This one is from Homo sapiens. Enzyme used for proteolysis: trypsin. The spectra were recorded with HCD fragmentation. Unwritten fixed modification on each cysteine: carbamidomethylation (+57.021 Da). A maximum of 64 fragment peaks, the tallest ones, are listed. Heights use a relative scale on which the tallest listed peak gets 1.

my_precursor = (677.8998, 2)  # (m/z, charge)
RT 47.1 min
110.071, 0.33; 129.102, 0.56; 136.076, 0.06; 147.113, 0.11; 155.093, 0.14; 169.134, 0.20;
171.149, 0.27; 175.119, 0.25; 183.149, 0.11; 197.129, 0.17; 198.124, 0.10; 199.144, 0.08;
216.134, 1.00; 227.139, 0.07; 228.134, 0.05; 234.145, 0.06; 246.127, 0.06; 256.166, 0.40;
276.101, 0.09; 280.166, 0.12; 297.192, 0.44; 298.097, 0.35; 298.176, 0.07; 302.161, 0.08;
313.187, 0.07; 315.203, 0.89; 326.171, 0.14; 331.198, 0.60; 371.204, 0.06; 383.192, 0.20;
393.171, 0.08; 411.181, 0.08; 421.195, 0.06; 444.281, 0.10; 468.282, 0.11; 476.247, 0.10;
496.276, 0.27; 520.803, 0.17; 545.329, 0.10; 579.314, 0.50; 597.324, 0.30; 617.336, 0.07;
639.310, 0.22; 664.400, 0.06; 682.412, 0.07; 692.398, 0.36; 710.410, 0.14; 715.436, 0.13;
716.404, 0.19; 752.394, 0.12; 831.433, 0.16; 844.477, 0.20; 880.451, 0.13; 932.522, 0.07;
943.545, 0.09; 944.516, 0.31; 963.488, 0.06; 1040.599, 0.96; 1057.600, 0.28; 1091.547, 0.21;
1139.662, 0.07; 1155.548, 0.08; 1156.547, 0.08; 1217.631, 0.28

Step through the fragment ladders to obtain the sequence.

The precursor appears at m/z 677.8998 with charge 2+; its neutral mass is 1353.785 Da.

y fragments, read from the C-terminus, starting with one water and one proton (19.018):
y1 147.113: +128.095 = K
y2 234.145: +87.032 = S
y3 331.198: +97.053 = P
y4 444.281: +113.083 = L/I
y5 545.329: +101.048 = T
y7 715.436: +170.107 = a gap that fits A + V, or G + L/I (order open)
y8 844.477: +129.041 = E
y9 943.545: +99.068 = V
y10 1040.599: +97.054 = P
y11 1139.662: +99.063 = V
From the last y ion to the intact peptide (MH+): 215.13 = a gap that fits K + S (order open)

b fragments, read from the N-terminus, starting with one proton (1.007):
b2 216.134: +215.127 = a gap that fits K + S (order open)
b3 315.203: +99.069 = V

Combined: (215.127 Da)VPVE(170.107 Da)TLPSK. These steps give only the mass of each gap. L stands for leucine or isoleucine, which have the same mass.

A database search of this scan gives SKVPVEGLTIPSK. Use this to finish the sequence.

215.127: SK, 215.127 by calculation
170.107: GL, 170.106 by calculation
Its calculated mass is 1353.787 Da, and the precursor gives 1353.785.

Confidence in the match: secure, 99%
Labelled peaks:
129.102 y1-H2O
147.113 y1
198.124 b2-H2O
216.134 b2
234.145 y2
297.192 b3-H2O
298.176 b3-NH3
313.187 y3-H2O
315.203 b3
326.171 internal-PVE
331.198 y3
383.192 internal-PVEG
444.281 y4
496.276 internal-PVEGL
520.803 y10 2+
545.329 y5
597.324 internal-PVEGLT
715.436 y7
844.477 y8
943.545 y9
1040.599 y10
1139.662 y11